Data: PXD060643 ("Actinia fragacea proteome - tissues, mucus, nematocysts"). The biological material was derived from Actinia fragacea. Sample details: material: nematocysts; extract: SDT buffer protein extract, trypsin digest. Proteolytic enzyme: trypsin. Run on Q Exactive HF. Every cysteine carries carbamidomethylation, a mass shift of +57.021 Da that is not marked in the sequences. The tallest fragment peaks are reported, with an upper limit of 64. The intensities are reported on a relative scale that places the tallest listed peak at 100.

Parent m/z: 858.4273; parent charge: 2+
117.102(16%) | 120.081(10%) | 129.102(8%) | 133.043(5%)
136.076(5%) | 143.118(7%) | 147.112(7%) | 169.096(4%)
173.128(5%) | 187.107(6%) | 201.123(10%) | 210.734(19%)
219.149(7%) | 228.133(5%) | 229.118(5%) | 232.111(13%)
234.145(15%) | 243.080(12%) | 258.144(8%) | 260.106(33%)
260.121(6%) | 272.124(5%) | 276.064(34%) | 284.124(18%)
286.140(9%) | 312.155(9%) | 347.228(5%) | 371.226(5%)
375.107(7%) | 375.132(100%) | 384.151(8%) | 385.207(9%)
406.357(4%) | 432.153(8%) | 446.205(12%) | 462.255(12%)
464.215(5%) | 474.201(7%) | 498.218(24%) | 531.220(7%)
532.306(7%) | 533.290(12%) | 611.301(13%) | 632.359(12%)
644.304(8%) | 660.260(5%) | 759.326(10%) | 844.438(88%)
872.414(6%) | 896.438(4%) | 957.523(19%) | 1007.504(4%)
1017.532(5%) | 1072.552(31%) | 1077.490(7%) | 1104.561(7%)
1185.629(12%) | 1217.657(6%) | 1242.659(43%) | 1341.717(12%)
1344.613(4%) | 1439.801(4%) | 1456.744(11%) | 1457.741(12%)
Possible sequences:
1. VCDVGLDIPDVADISK 99%
Chemical formula: C73H122N18O27S
Share of listed intensity explained: 75%
Bond coverage: 13 of 15
Precursor neutral mass: 1714.840 Da
Residues whose order the peaks leave open: V1-C2, P9-D10
Peak identities:
- 129.10: y1-18
- 133.04: C(cam) immonium
- 147.11: y1
- 173.13: int IS-28
- 201.12: int IS
- 229.12: int LD
- 232.11: a2
- 234.15: y2
- 260.11: b2
- 272.12: int DVG
- 276.06: int CD
- 286.14: int GLD
- 312.16: int PDV
- 347.23: y3
- 375.13: b3
- 385.21: int DVGL
- 432.15: int CDVG
- 446.21: a4
- 462.26: y4
- 474.20: b4
- 498.22: int PDVAD
- 531.22: b5
- 533.29: y5
- 611.30: int PDVADI
- 632.36: y6
- 644.30: b6
- 759.33: b7
- 844.44: y8
- 872.41: b8
- 957.52: y9
- 1072.55: y10
- 1185.63: y11
- 1242.66: y12
- 1341.72: y13
- 1456.74: y14
- 1457.74: y14 iso1